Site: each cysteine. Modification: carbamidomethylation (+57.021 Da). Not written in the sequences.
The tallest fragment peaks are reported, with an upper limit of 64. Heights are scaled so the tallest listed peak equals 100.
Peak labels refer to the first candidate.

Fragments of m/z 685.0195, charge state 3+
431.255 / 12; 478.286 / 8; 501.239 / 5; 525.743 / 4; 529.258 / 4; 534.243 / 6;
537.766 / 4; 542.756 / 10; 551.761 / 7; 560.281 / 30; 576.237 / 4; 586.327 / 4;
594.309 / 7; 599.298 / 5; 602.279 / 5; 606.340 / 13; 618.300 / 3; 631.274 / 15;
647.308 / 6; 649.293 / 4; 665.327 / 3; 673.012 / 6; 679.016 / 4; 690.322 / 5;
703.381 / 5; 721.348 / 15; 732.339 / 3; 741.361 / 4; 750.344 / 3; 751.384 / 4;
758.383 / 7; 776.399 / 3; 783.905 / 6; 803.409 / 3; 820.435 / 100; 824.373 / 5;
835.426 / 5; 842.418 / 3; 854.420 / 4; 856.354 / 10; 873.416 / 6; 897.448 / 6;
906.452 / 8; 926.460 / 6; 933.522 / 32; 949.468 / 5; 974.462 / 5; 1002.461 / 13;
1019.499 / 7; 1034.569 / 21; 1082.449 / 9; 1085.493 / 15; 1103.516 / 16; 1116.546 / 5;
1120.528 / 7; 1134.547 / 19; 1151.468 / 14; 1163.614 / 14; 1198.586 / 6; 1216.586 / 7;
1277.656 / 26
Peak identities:
501.24 b8-H2O++
551.76 b9-H2O++
560.28 y4+
631.27 b5-NH3+
679.02 prec-H2O+++
690.32 y5-NH3+
703.38 y11++
758.38 b6-H2O+
776.40 b6+
803.41 y6-NH3+
820.44 y6+
873.42 b7-NH3+
897.45 y14-H2O++
906.45 y14++
933.52 y7+
1002.46 b8-NH3+
1034.57 y8+
1103.52 b9-NH3+
1120.53 b9+
1163.61 y9+
1216.59 b10-NH3+
1277.66 y10+
Possible sequences:
1. QLENYKNETILFEQQR: 99%
Mods: none | Calculated mass: 2052.0276 Da | Explained intensity: 57% | Backbone bonds with an ion: 8 of 15 | From protein: ATP synthase subunit b, chloroplastic (atpF, P56759) | Location: 120-135 | Protein's organism: Arabidopsis thaliana | Precursor neutral mass: 2052.037 Da | Residues whose order the peaks leave open: Q1-L2, E3-Y5, L11-F12, E13-R16

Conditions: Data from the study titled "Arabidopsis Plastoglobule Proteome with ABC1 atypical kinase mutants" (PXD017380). Sample species: Arabidopsis thaliana. Sample conditions: strain: Col-0; time: 2.5 weeks growth; medium: soil, 16 hour photoperiod. Digestion of the proteins employed trypsin. Data were collected on Q Exactive.